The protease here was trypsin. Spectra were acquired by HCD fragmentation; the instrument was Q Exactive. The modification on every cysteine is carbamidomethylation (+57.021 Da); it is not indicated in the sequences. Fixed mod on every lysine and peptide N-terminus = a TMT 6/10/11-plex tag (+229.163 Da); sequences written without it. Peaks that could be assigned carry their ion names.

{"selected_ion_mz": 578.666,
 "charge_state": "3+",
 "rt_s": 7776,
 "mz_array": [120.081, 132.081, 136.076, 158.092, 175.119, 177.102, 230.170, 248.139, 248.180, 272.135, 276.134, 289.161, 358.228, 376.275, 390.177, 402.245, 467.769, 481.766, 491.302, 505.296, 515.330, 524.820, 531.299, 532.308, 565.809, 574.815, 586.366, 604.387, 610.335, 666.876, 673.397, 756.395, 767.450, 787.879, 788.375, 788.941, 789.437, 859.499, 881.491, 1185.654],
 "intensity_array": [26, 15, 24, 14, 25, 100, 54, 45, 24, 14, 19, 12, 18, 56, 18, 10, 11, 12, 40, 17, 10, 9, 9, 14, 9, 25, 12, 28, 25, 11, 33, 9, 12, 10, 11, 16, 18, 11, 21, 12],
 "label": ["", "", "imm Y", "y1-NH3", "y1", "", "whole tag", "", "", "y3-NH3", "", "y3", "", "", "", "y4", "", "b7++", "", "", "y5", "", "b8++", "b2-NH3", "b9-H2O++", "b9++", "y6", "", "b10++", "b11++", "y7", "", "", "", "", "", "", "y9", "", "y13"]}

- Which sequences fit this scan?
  {"YRPASASVSALIGGR": "99%"}